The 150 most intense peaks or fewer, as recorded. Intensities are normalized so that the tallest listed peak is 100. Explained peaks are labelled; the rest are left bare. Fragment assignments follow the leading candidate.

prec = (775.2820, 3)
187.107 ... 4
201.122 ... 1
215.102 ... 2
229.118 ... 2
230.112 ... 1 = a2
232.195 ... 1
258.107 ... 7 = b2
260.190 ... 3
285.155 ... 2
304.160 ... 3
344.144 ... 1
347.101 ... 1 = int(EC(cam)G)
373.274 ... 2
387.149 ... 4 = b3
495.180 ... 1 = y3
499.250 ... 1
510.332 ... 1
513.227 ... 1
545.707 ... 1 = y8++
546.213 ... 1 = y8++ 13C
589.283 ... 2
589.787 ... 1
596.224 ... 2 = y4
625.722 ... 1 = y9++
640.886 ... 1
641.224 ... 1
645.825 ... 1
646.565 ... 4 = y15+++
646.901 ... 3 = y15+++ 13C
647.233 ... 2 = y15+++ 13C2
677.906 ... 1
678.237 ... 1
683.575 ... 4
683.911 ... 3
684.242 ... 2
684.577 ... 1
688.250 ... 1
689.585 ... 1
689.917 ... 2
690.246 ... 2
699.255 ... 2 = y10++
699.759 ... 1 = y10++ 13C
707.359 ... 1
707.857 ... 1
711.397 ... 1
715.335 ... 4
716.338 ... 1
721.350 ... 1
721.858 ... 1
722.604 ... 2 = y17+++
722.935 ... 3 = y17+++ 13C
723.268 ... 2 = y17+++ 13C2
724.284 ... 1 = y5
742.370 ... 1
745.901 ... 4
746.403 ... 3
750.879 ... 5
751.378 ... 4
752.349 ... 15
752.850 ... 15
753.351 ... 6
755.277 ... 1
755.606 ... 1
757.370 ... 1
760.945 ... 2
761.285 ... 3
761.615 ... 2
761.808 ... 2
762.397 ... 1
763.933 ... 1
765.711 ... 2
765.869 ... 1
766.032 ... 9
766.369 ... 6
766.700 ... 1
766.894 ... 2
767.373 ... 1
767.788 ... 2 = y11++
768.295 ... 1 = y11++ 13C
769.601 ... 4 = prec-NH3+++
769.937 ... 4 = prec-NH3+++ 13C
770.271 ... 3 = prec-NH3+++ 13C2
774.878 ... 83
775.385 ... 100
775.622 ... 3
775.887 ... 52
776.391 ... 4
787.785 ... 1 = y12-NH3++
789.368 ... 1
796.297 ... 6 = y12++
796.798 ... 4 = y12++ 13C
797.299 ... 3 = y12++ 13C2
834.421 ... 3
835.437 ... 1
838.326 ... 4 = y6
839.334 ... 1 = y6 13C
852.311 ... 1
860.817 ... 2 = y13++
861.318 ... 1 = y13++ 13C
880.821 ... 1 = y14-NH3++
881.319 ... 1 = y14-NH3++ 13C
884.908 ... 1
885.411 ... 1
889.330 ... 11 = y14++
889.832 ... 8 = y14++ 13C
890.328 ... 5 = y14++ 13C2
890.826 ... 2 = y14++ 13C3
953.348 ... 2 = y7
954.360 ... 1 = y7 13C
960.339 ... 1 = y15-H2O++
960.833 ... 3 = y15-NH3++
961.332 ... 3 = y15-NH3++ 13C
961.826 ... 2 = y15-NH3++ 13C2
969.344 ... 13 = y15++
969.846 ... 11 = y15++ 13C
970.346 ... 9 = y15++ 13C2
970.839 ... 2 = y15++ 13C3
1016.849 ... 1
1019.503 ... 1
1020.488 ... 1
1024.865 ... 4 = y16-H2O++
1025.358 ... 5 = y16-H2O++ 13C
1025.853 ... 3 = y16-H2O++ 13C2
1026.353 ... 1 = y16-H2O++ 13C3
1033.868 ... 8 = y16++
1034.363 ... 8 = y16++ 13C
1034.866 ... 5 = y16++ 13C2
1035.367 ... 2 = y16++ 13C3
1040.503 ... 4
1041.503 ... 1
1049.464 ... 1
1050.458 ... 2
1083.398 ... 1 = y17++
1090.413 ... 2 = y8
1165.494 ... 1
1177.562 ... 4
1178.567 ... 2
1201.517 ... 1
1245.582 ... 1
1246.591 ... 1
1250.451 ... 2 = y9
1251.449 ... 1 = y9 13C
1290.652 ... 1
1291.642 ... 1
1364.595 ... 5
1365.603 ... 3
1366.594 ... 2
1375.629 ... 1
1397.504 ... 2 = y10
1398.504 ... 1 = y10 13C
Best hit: (carb)-DVEC(cam)GEGHFC(cam)HDNQTC(cam)C(cam)R
ID confidence: 99%
Elemental formula: C88H130N32O35S4; Matched intensity: 31%; Backbone bonds with an ion: 15 of 17; Protein's organism: Homo sapiens; Neutral mass: 2322.824 Da; Residues the ladder does not order: C16-R18

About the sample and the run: Biological source: Homo sapiens. Cleavage enzyme: trypsin. Dissociation method: HCD.